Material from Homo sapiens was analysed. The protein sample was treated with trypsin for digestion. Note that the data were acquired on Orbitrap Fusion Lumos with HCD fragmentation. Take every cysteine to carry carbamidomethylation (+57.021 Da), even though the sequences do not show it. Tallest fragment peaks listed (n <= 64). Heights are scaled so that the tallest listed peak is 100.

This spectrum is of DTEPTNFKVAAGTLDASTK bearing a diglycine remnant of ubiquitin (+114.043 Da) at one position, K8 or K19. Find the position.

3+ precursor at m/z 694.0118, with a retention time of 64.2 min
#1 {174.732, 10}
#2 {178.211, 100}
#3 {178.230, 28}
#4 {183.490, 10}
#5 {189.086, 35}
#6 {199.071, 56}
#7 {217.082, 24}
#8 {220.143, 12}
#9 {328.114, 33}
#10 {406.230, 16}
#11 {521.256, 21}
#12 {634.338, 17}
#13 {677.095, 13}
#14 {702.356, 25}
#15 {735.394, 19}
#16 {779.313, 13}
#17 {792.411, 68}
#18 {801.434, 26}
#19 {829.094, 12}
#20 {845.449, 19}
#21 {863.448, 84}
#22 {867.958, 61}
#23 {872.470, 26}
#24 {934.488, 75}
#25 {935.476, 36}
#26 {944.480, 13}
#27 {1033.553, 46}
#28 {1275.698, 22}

The position is K8, as in DTEPTNFK[+114.0429]VAAGTLDASTK. The modification must be on K8, not on K19, to fit y8 at 792.411, y9 at 863.448 and y10 at 934.488.

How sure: 0.99
What each peak is: {"406.230": "y4", "521.256": "y5", "634.338": "y6", "735.394": "y7", "792.411": "y8", "863.448": "y9", "934.488": "y10", "1033.553": "y11", "1275.698": "y12", "867.958": "y16++", "217.082": "b2", "845.449": "y9-H2O", "199.071": "b2-H2O", "328.114": "b3-H2O", "189.086": "a2", "702.356": "int. PTNFK[+114.0429]"}